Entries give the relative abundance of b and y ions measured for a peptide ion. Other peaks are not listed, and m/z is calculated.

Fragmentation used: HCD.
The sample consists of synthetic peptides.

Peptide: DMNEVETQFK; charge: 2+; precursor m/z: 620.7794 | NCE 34
#1 147.113 0.36 [y1]
#2 247.075 0.45 [b2]
#3 294.181 0.51 [y2]
#4 361.118 0.30 [b3]
#5 422.240 0.20 [y3]
#6 490.160 0.25 [b4]
#7 523.287 0.63 [y4]
#8 652.330 0.99 [y5]
#9 751.398 1.00 [y6]
#10 880.441 0.43 [y7]
#11 994.484 0.68 [y8]

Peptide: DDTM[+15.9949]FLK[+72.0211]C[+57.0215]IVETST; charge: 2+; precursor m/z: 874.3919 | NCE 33
#1 120.066 0.22 [y1]
#2 207.098 1.00 [y2]
#3 479.144 0.72 [b4]
#4 626.213 0.56 [b5]
#5 739.297 0.85 [b6]
#6 939.413 0.91 [b7]

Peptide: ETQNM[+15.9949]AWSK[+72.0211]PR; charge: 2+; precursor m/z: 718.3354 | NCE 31
#1 175.119 0.49 [y1]
#2 272.172 0.93 [y2]
#3 359.156 0.10 [b3]
#4 472.288 0.26 [y3]
#5 473.199 0.11 [b4]
#6 482.239 0.05 [y7++]
#7 539.261 0.01 [y8++]
#8 559.320 0.78 [y4]
#9 603.290 0.05 [y9++]
#10 620.234 0.01 [b5]
#11 691.272 0.06 [b6]
#12 745.399 1.00 [y5]
#13 816.436 0.59 [y6]
#14 877.351 0.04 [b7]
#15 963.472 0.11 [y7]
#16 1077.515 0.18 [y8]
#17 1164.499 0.16 [b9]
#18 1205.573 0.01 [y9]

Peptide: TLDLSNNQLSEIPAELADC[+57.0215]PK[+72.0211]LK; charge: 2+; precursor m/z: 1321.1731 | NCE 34
#1 147.113 0.17 [y1]
#2 215.139 0.14 [b2]
#3 260.197 0.12 [y2]
#4 330.166 0.26 [b3]
#5 557.366 1.00 [y4]
#6 758.368 0.20 [b7]
#7 886.427 0.17 [b8]

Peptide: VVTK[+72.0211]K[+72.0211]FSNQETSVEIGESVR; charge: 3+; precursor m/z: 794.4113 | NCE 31
#1 175.119 0.87 [y1]
#2 199.144 0.30 [b2]
#3 330.687 0.03 [y6++]
#4 361.219 0.18 [y3]
#5 444.743 0.02 [y8++]
#6 500.308 0.09 [b4]
#7 524.787 0.07 [b8++]
#8 538.783 0.09 [y10++]
#9 547.283 1.00 [y5]
#10 588.817 0.09 [b9++]
#11 653.338 0.25 [b10++]
#12 660.367 0.69 [y6]
#13 700.424 0.16 [b5]
#14 747.378 0.08 [b12++]
#15 789.410 0.87 [y7]
#16 888.479 0.19 [y8]
#17 934.524 0.07 [b7]
#18 975.511 0.67 [y9]
#19 1048.567 0.18 [b8]
#20 1054.523 0.19 [b18++]
#21 1076.558 0.47 [y10]
#22 1176.626 0.06 [b9]
#23 1205.601 0.14 [y11]
#24 1305.668 0.03 [b10]
#25 1333.659 0.08 [y12]
#26 1447.702 0.02 [y13]

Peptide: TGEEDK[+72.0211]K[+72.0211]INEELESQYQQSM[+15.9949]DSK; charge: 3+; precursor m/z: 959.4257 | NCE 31
#1 147.113 0.49 [y1]
#2 159.076 0.21 [b2]
#3 234.145 0.47 [y2]
#4 288.119 0.23 [b3]
#5 349.172 0.39 [y3]
#6 417.162 0.22 [b4]
#7 466.714 0.09 [b7++]
#8 496.207 0.18 [y4]
#9 532.189 0.18 [b5]
#10 580.278 0.08 [b9++]
#11 583.239 0.93 [y5]
#12 609.259 0.25 [y10++]
#13 644.799 0.09 [b10++]
#14 711.298 0.60 [y6]
#15 732.305 0.65 [b6]
#16 839.356 0.69 [y7]
#17 859.365 0.25 [y14++]
#18 916.386 0.18 [y15++]
#19 932.421 0.71 [b7]
#20 1002.420 1.00 [y8]
#21 1045.505 0.53 [b8]
#22 1072.986 0.09 [y17++]
#23 1130.478 0.19 [y9]
#24 1159.548 0.17 [b9]
#25 1173.044 0.07 [y18++]
#26 1217.510 0.21 [y10]
#27 1288.590 0.19 [b10]
#28 1346.553 0.02 [y11]
#29 1417.633 0.09 [b11]
#30 1530.717 0.22 [b12]

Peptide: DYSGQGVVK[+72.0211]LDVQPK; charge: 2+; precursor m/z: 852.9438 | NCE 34
#1 147.113 0.32 [y1]
#2 244.166 1.00 [y2]
#3 279.098 0.41 [b2]
#4 366.130 0.15 [b3]
#5 372.224 0.18 [y3]
#6 471.293 0.35 [y4]
#7 551.210 0.11 [b5]
#8 586.320 0.38 [y5]
#9 608.231 0.13 [b6]
#10 699.404 0.43 [y6]
#11 707.299 0.07 [b7]
#12 899.520 0.56 [y7]
#13 998.588 0.73 [y8]
#14 1097.656 0.14 [y9]
#15 1154.678 0.56 [y10]
#16 1339.758 0.06 [y12]
#17 1426.790 0.07 [y13]

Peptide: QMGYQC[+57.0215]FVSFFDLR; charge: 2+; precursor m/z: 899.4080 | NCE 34
#1 175.119 0.29 [y1]
#2 260.106 0.10 [b2]
#3 288.203 1.00 [y2]
#4 317.128 0.10 [b3]
#5 403.230 0.08 [y3]
#6 480.191 0.06 [b4]
#7 550.298 0.07 [y4]
#8 608.250 0.02 [b5]
#9 697.367 0.10 [y5]
#10 784.399 0.52 [y6]
#11 883.467 0.29 [y7]
#12 1030.536 0.33 [y8]
#13 1190.566 0.51 [y9]
#14 1318.625 0.23 [y10]
#15 1481.688 0.06 [y11]
#16 1538.710 0.28 [y12]
#17 1669.750 0.02 [y13]